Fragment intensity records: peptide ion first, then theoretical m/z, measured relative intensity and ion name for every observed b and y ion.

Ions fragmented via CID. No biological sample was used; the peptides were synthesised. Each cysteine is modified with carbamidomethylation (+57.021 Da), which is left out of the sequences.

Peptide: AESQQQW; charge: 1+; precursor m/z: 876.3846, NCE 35
333.1557  9 (y2); 416.1776  8 (b4); 461.2143  9 (y3); 544.2361  54 (b5); 589.2729  2 (y4)
672.2947  100 (b6)

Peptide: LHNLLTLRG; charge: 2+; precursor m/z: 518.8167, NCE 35
223.6397  5 (y4^2+); 232.1404  2 (y2); 251.1503  47 (b2); 345.2245  3 (y3); 365.1932  13 (b3)
393.7452  4 (y7^2+); 446.2722  17 (y4); 462.2747  49 (y8^2+); 478.2773  11 (b4); 481.3007  11 (b8^2+)
559.3562  25 (y5); 591.3613  11 (b5); 672.4403  23 (y6); 692.4090  2 (b6); 786.4832  100 (y7)
805.4930  1 (b7)

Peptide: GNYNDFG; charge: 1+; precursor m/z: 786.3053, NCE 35
335.1350  3 (b3); 449.1779  7 (b4); 452.1776  6 (y4); 564.2049  54 (b5); 615.2409  11 (y5)
711.2733  100 (b6)

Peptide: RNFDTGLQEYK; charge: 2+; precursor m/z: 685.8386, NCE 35
310.1761  28 (y2); 402.7036  5 (b7^2+); 418.2197  2 (b3); 439.2187  7 (y3); 466.7329  3 (b8^2+)
531.2542  10 (b9^2+); 533.2466  83 (b4); 550.7666  1 (y9^2+); 567.2773  5 (y4); 634.2944  6 (b5)
680.3614  1 (y5); 691.3158  10 (b6); 737.3828  6 (y6); 804.3999  25 (b7); 838.4305  75 (y7)
932.4584  32 (b8); 953.4575  2 (y8); 1061.5011  100 (b9); 1100.5259  2 (y9); 1214.5688  7 (y10)
1224.5643  29 (b10)

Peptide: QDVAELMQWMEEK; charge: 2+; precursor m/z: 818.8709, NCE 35
244.0928  3 (b2); 276.1554  6 (y2); 343.1612  14 (b3); 405.1980  20 (y3); 414.1983  9 (b4)
536.2385  40 (y4); 543.2409  14 (b5); 647.7939  6 (y10^2+); 656.3250  14 (b6); 697.3282  6 (y11^2+)
722.3178  63 (y5); 754.8416  11 (y12^2+); 787.3655  31 (b7); 850.3763  60 (y6); 915.4241  20 (b8)
981.4169  100 (y7); 1094.5009  74 (y8); 1101.5034  17 (b9); 1223.5435  43 (y9); 1232.5438  20 (b10)
1294.5806  43 (y10); 1361.5864  14 (b11); 1393.6490  20 (y11); 1490.6290  9 (b12)

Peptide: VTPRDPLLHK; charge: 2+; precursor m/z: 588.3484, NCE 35
201.1234  1 (b2); 284.1717  8 (y2); 397.2558  4 (y3); 454.2773  1 (b4); 488.2903  25 (y8^2+)
515.2957  49 (b9^2+); 538.8142  5 (y9^2+); 569.3042  100 (b5); 607.3926  71 (y5); 722.4196  1 (y6)
779.4410  8 (b7); 892.5251  45 (b8); 975.5734  8 (y8); 1029.5840  12 (b9)

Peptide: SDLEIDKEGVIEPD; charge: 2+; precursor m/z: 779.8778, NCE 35
231.0975  21 (y2); 316.1503  1 (b3); 360.1401  13 (y3); 401.2031  4 (b7^2+); 443.7295  1 (y8^2+)
445.1929  7 (b4); 465.7244  1 (b8^2+); 473.2242  6 (y4); 501.2429  1 (y9^2+); 543.7693  3 (b10^2+)
557.7850  3 (y10^2+); 558.2770  10 (b5); 572.2926  6 (y5); 600.3113  14 (b11^2+); 622.3063  6 (y11^2+)
629.3141  9 (y6); 664.8326  29 (b12^2+); 673.3039  17 (b6); 678.8483  17 (y12^2+); 713.3590  80 (b13^2+)
736.3618  36 (y13^2+); 758.3567  53 (y7); 886.4517  6 (y8); 930.4415  9 (b8); 987.4630  10 (b9)
1001.4786  13 (y9); 1086.5314  17 (b10); 1114.5626  7 (y10); 1199.6154  44 (b11); 1243.6052  4 (y11)
1328.6580  100 (b12)

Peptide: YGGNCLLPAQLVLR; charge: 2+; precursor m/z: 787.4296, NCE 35
288.2030  3 (y2); 387.2714  3 (y3); 392.1565  3 (b4); 500.3555  4 (y4); 511.8397  2 (y9^2+)
552.1871  3 (b5); 591.8550  2 (y10^2+); 628.4141  5 (y5); 648.8765  11 (y11^2+); 665.2712  9 (b6)
677.3872  5 (y12^2+); 699.4512  8 (y6); 705.8979  9 (y13^2+); 778.3552  66 (b7); 796.5040  100 (y7)
875.4080  2 (b8); 909.5880  32 (y8); 946.4451  3 (b9); 1022.6721  12 (y9); 1074.5037  4 (b10)
1182.7028  5 (y10); 1187.5878  3 (b11); 1286.6561  3 (b12); 1399.7402  2 (b13)

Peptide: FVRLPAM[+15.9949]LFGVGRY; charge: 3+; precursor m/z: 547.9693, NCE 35
182.0812  2 (y1); 247.1441  3 (b2); 247.6397  2 (y4^2+); 258.6683  1 (b4^2+); 276.1505  1 (y5^2+)
307.1947  1 (b5^2+); 338.1823  5 (y2); 342.7132  4 (b6^2+); 349.6847  24 (y6^2+); 395.2037  51 (y3)
403.2452  7 (b3); 406.2267  15 (y7^2+); 416.2309  67 (b7^2+); 472.7729  88 (b8^2+); 479.7444  11 (y8^2+)
494.2722  39 (y4); 515.2629  15 (y9^2+); 516.3293  28 (b4); 551.2936  4 (y5); 563.7893  7 (y10^2+)
574.8179  44 (b10^2+); 613.3820  1 (b5); 620.3314  4 (y11^2+); 624.3521  60 (b11^2+); 652.8629  23 (b12^2+)
684.4191  12 (b6); 698.3621  100 (y6); 730.9134  22 (b13^2+); 747.9161  4 (y13^2+); 811.4461  24 (y7)
831.4545  20 (b7); 944.5386  23 (b8); 1029.5186  1 (y9); 1148.6285  2 (b10)

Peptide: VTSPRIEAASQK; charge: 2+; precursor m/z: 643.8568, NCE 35
201.1234  4 (b2); 275.1714  8 (y2); 327.7003  3 (b6^2+); 362.2034  32 (y3); 373.7058  1 (y7^2+)
427.7402  3 (b8^2+); 433.2405  12 (y4); 451.7563  2 (y8^2+); 463.2587  3 (b9^2+); 500.2827  25 (y9^2+)
504.2776  45 (y5); 506.7747  9 (b10^2+); 541.3093  10 (b5); 543.7988  55 (y10^2+); 570.8040  10 (b11^2+)
594.3226  28 (y11^2+); 633.3203  7 (y6); 654.3933  8 (b6); 746.4043  7 (y7); 783.4359  70 (b7)
854.4730  36 (b8); 902.5054  8 (y8); 925.5101  100 (b9); 999.5582  13 (y9); 1012.5422  74 (b10)
1086.5902  17 (y10); 1140.6007  97 (b11); 1187.6378  3 (y11)

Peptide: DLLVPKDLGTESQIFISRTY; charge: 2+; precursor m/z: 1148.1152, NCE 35
342.2024  2 (b3); 441.2708  1 (b4); 526.2620  6 (y4); 639.3461  4 (y5); 781.4454  3 (b7)
786.4145  11 (y6); 828.9458  2 (b15^2+); 879.4570  1 (y15^2+); 894.5295  2 (b8); 899.4985  4 (y7)
929.0038  100 (b17^2+); 977.5176  6 (y17^2+); 1027.5571  2 (y8); 1034.0597  2 (y18^2+); 1057.5782  1 (b19^2+)
1090.6017  11 (y19^2+); 1114.5891  8 (y9); 1181.6412  1 (b11); 1243.6317  4 (y10); 1344.6794  4 (y11)
1401.7009  13 (y12); 1509.8159  1 (b14); 1514.7849  11 (y13); 1629.8119  9 (y14); 1757.9069  1 (y15)
1854.9596  28 (y16); 1857.0004  17 (b17)

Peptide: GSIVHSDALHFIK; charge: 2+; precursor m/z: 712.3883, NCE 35
258.1448  6 (b3); 260.1969  8 (y2); 357.2133  5 (b4); 407.2653  17 (y3); 465.7558  2 (y8^2+)
494.2722  30 (b5); 509.2592  29 (b10^2+); 534.2853  78 (y9^2+); 544.3242  30 (y4); 581.3042  14 (b6)
582.7935  86 (b11^2+); 583.8195  48 (y10^2+); 639.3355  70 (b12^2+); 640.3615  16 (y11^2+); 657.4083  13 (y5)
683.8775  8 (y12^2+); 696.3311  24 (b7); 728.4454  25 (y6); 767.3682  8 (b8); 843.4723  25 (y7)
880.4523  29 (b9); 930.5043  100 (y8); 1017.5112  32 (b10); 1067.5632  95 (y9); 1164.5796  22 (b11)
1166.6317  13 (y10); 1277.6637  13 (b12)